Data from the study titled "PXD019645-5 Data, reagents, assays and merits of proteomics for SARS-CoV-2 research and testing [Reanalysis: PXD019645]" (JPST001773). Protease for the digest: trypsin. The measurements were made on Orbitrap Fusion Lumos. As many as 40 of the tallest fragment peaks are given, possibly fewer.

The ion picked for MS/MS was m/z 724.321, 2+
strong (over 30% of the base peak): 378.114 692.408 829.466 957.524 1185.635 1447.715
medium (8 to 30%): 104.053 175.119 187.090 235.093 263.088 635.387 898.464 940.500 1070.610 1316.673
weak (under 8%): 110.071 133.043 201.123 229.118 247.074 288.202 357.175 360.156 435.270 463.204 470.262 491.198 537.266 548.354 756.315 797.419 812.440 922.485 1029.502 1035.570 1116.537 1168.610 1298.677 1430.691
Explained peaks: 104.053 (Imm-M) | 133.043 (Imm-C(cam)) | 537.266 (y4) | 797.419 (y6) | 898.464 (y7) | 1029.502 (y8) | 1116.537 (y9)
Suggested sequence: GNC(cam)SMTFIDQFK
Estimated probability: 90%
Mods: carbamidomethylation on C3
Calculated mass: 1446.6272 Da
Share of listed intensity explained: 8%
Cleavages seen: 5 of 11
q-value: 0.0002
Stretches of unproven order: G1-C3, F7-I8, D9-K12